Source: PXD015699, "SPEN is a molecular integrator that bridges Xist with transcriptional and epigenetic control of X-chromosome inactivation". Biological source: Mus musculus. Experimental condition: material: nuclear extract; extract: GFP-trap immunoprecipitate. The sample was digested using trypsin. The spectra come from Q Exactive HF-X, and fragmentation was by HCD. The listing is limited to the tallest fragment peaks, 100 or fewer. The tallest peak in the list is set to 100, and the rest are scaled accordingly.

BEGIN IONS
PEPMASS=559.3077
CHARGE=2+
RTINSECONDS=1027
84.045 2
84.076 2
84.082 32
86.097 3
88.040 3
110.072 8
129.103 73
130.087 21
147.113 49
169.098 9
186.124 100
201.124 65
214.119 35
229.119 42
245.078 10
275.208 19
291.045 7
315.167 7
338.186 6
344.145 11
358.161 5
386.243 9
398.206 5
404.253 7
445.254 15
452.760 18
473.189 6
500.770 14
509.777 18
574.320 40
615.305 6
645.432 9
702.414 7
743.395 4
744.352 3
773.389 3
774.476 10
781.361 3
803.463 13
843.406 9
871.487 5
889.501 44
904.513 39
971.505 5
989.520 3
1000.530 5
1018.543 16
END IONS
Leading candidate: VEDELKEKK - 0.99
Modified residues: none
Formula: C48H84N12O18
Precursor mass error: -1.6 ppm
Intensity explained: 61%
Bond coverage: 7 of 8
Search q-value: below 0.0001
Protein match: Structural maintenance of chromosomes protein 1A (Smc1a, Q9CU62)
Taxon: Mus musculus
Residues the ladder does not order: L5-K6
Matched peaks: Imm-E-H2O 84.045, Imm-K-NH3 84.082, Imm-L/I 86.097, Imm-D 88.040, y1-H2O 129.103, y1-NH3 130.087, y1 147.113, a2 201.124, b2 229.119, internal ED 245.078, y2 275.208, b3 344.145, internal DEL 358.161, y3-H2O 386.243, y3 404.253, y7++ 445.254, b4 473.189, y8-H2O++ 500.770, y8++ 509.777, y5 645.432, y6 774.476, b7 843.406, y7-H2O 871.487, y7 889.501, b8 971.505, y8-H2O 1000.530, y8 1018.543